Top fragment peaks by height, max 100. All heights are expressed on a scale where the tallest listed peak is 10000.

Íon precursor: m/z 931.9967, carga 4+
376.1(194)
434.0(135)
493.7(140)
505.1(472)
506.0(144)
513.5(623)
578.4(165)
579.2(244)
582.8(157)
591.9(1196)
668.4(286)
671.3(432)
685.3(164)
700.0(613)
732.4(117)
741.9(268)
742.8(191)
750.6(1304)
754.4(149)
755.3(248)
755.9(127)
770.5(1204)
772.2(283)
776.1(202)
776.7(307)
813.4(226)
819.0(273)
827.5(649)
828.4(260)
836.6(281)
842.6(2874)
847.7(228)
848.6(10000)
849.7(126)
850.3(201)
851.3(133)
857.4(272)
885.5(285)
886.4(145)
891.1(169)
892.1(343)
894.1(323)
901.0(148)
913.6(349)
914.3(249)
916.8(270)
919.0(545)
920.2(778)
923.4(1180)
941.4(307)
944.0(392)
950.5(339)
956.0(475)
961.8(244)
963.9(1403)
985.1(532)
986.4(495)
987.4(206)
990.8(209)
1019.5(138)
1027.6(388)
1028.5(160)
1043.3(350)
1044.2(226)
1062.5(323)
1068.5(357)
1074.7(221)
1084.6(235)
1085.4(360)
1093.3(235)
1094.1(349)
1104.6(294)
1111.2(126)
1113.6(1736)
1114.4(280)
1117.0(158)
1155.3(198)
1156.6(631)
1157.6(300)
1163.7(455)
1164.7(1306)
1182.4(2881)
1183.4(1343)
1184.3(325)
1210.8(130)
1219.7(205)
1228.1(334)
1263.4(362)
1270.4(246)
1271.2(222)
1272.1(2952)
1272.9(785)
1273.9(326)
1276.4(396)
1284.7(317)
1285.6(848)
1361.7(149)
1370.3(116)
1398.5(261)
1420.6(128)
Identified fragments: {"505.1": "y2 +EK[+229.1629]", "755.3": "y4 +SY", "842.6": "y5 +S", "941.4": "y6 +V", "1182.4": "y9 +PGS", "591.9": "y9²⁺", "1113.6": "y17²⁺", "1228.1": "y19²⁺ +QT", "1285.6": "y20²⁺ +N", "671.3": "b5", "772.2": "b6 +T", "885.5": "b7 +L", "986.4": "b8 +T", "1156.6": "b10 +GI", "750.6": "b13²⁺ +NQT", "1272.1": "b21²⁺", "848.6": "b21³⁺", "923.4": "y6-H2O", "770.5": "y10²⁺ or y18-H2O³⁺", "506.0": "y2 M+1", "886.4": "b7 M+1", "987.4": "b8 M+1", "1157.6": "b10 M+1", "1183.4": "y9 M+1"}
Rank 1: [+229.1629]-AVDGVTLTGINQTGDQSGQNK[+229.1629]PGSVSSYEK[+229.1629] (99%)
Modified residues: a TMT 6/10/11-plex tag on the N-terminus, a TMT 6/10/11-plex tag on K21 and a TMT 6/10/11-plex tag on K30; Calculated mass: 3723.9524 Da; Mass error: +1.4 ppm; Explained intensity: 57%; Cleavages seen: 12 of 29; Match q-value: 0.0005; Neutral mass: 3723.958 Da; Stretches of unproven order: A1-V5, G9-I10, Q12-T13, G14-K21, P22-S24, S27-Y28, E29-K30

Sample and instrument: The study covers Homo sapiens and Mus musculus. Sample details: material: hippocampus; tmt channels: Ubqln2 knockout and wild type littermates mixed; method: TMT10-plex SPS-MS3, Orbitrap Fusion; fraction: 7. The peptides come from proteins digested with trypsin. The data were collected using CID fragmentation. Fragment tolerance: 0.5 m/z.